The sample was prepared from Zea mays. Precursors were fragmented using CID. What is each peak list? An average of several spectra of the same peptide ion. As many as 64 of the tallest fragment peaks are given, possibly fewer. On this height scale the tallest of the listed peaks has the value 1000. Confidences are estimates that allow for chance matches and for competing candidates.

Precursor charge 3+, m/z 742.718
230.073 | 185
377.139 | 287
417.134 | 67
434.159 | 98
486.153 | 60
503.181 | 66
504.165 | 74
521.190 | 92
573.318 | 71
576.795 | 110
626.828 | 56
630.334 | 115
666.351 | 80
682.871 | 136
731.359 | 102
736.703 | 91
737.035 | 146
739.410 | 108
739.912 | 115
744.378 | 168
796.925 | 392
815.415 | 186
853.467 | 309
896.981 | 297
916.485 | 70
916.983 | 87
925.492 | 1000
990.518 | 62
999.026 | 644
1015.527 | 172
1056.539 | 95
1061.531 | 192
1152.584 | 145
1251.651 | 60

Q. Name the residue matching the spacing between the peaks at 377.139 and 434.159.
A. The distance between the peaks is 57.020, which fits the residue mass of glycine (G), 57.021.

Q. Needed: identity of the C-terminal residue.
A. K = lysine.

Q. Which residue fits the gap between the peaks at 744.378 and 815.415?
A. Delta = 71.037; match: alanine (A) (residue mass 71.037).

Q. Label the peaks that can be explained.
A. {"573.318": "y5", "630.334": "y6", "744.378": "y7", "815.415": "y8", "1015.527": "y10", "1152.584": "y11", "576.795": "y11^2", "1251.651": "y12", "682.871": "y13^2", "739.410": "y14^2", "796.925": "y15^2", "853.467": "y16^2", "896.981": "y17^2", "925.492": "y18^2", "999.026": "y19^2", "666.351": "y19^3", "1056.539": "y20^2", "230.073": "b2", "377.139": "b3", "434.159": "b4", "521.190": "b5", "916.485": "y18-H2O^2", "916.983": "y18-NH3^2", "990.518": "y19-NH3^2", "417.134": "b4-NH3", "503.181": "b5-H2O", "504.165": "b5-NH3", "736.703": "p-H2O^3", "737.035": "p-NH3^3", "739.912": "y14^2 M+1"}

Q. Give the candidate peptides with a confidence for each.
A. NDFGSIDILVHSLANGPEVTK (confidence 0.99)